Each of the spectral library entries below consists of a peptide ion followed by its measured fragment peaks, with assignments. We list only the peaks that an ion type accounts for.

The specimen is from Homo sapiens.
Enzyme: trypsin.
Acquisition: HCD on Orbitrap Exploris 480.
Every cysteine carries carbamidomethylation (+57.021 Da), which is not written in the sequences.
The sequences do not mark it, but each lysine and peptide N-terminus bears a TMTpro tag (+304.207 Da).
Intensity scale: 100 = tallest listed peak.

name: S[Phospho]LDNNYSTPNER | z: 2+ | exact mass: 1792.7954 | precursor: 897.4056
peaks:
(112.087,3.32) immonium R-NH3, (136.076,4.11) immonium Y, (158.092,2.04) y1-NH3+, (175.119,22.47) y1+, (212.103,4.47) int(PN), (304.161,2.77) y2+
(305.215,7.95) whole tag, (341.146,5.73) int(PNE), (401.178,5.73) y3-NH3+, (487.320,5.65) b2-H3PO4+, (498.231,21.39) y4-NH3+, (515.258,27.51) y4+
(598.295,2.49) y5-H2O+, (599.278,2.91) y5-NH3+, (602.347,16.04) b3-H3PO4+, (616.306,7.97) y5+, (703.337,11.68) y6+, (716.389,4.87) b4-H3PO4+
(830.433,9.08) b5-H3PO4+, (848.417,100.00) precursor-H3PO4++, (866.401,10.85) y7+, (928.406,1.71) b5+, (963.417,4.57) y8-NH3+, (980.444,7.31) y8+
(993.498,6.54) b6-H3PO4+, (1076.473,3.86) y9-H2O+, (1077.461,7.97) y9-NH3+, (1080.528,6.12) b7-H3PO4+, (1094.487,56.30) y9+, (1181.577,5.62) b8-H3PO4+
(1191.504,1.63) y10-H2O+, (1192.488,3.59) y10-NH3+, (1209.513,10.67) y10+, (1322.597,11.72) y11+
Assignment confidence: 0.99